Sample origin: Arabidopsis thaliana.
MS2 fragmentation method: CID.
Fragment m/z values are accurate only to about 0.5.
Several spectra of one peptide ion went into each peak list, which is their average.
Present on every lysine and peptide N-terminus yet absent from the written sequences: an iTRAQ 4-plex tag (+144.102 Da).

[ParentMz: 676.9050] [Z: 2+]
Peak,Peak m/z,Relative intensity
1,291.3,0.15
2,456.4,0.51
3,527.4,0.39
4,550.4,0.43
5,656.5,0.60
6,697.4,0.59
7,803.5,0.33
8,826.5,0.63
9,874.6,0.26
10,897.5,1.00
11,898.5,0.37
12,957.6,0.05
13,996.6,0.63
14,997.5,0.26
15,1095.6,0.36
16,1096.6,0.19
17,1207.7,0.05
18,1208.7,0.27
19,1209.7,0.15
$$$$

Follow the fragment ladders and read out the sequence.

Since the precursor at m/z 676.9050 has charge 2+, its neutral mass is 1351.795 Da.

Stepping through the y ions from the C-terminus, beginning from water plus a proton (19.018):
y1 291.3: +272.3 = K(+144.10)
y? 550.4: +259.1 = a gap (could be C + R, or M + Q, in either order)
y? 697.4: +147.0 = F
y? 826.5: +129.1 = E
y? 897.5: +71.0 = A
y? 996.6: +99.1 = V
y? 1095.6: +99.0 = V
From: last y ion; to: whole peptide (MH+); difference: 257.2 = L/I with the terminal +144.10

The b ladder begins at 1.007 (a proton) and is read from the N-terminus:
b? 456.4: +455.4 = an unresolved gap
b? 527.4: +71.0 = A
b? 656.5: +129.1 = E
b? 803.5: +147.0 = F
b? 874.6: +71.1 = A
Final b -> MH+ less water: 460.2 = an unresolved gap

Between the cleavages of b 874.6 and y 291.3, by the precursor mass: 187.9 = a gap (could be G + M, or S + T, in either order)

The steps fix LVVAEFA<gap 187.9>K, where a mass stands for residues that they leave open. Leu and Ile weigh the same, so both are written L.

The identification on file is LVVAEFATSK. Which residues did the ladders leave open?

187.9: TS, 188.080 by calculation
Total: 1351.795 Da calculated, 1351.795 Da from the precursor.

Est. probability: 0.99
Fragment assignments: 291.3 y1+ | 550.4 y4+ | 697.4 y5+ | 826.5 y6+ | 897.5 y7+ | 996.6 y8+ | 1095.6 y9+ | 456.4 b3+ | 527.4 b4+ | 656.5 b5+ | 803.5 b6+ | 874.6 b7+ | 957.6 b8-H2O+ | 898.5 y7+ iso1 | 997.5 y8+ iso1 | 1096.6 y9+ iso1